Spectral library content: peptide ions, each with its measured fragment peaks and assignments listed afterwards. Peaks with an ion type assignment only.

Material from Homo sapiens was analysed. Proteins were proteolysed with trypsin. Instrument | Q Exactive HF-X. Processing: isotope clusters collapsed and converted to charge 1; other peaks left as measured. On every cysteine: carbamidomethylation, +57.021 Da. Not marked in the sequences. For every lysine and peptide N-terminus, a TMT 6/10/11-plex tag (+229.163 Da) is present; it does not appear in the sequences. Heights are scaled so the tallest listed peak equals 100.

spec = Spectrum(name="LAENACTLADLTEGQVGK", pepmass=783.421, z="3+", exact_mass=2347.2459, mzs=np.array([101.071, 102.055, 133.043, 230.171, 343.255, 376.277, 433.299, 532.367, 543.334, 657.379, 717.449, 728.416, 846.492, 947.539, 971.484, 989.495, 1084.570, 1102.581, 1288.643]), intensities=np.array([9, 12, 7, 100, 8, 38, 51, 19, 5, 9, 19, 11, 7, 8, 11, 15, 10, 6, 11]), ion=["imm(Q)", "imm(E)", "imm(C(cam))", "cleaved tag", "b1", "y1", "y2", "y3", "b3", "b4", "y5", "b5", "y6", "y7", "b7-H2O", "b7", "b8-H2O", "b8", "b10"])
Chance of being right: 99%

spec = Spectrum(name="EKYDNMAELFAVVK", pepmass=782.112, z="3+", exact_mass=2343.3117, mzs=np.array([102.055, 104.053, 120.081, 136.076, 219.113, 230.171, 261.161, 376.277, 475.345, 574.414, 645.452, 776.910, 792.521, 905.606, 994.564, 1080.612, 1108.607, 1211.653, 1239.648, 1282.691, 1310.685, 1411.734, 1421.706, 1439.728, 1699.879]), intensities=np.array([5, 4, 26, 12, 5, 100, 4, 44, 35, 22, 24, 16, 17, 5, 53, 5, 38, 24, 35, 9, 39, 16, 4, 92, 5]), ion=["imm(E)", "imm(M)", "imm(F)", "imm(Y)", "int FA", "cleaved tag", "int LF", "y1", "y2", "y3", "y4", "b9²⁺", "y5", "y6", "b4", "a5", "b5", "a6", "b6", "a7", "b7", "a8", "b8-H2O", "b8", "b10"])
Chance of being right: 99%

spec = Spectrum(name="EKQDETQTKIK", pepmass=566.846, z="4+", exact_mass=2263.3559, mzs=np.array([230.171, 358.739, 359.213, 376.277, 489.361, 688.477, 816.535, 844.531, 947.667, 959.558, 1060.607, 1075.729, 1088.602, 1161.651, 1176.774, 1189.650, 1305.818, 1317.707, 1418.757, 1420.846, 1776.015, 1889.101, 2264.367]), intensities=np.array([18, 1, 2, 7, 4, 1, 2, 1, 3, 18, 2, 1, 4, 1, 4, 1, 6, 3, 1, 1, 3, 2, 100]), ion=["cleaved tag", "b2²⁺", "b1", "y1", "y2", "a2", "a3", "b3", "y4", "b4", "a5", "y5", "b5", "a6", "y6", "b6", "y7", "b7", "b8", "y8", "b9", "b10", "precursor"])
Chance of being right: 99%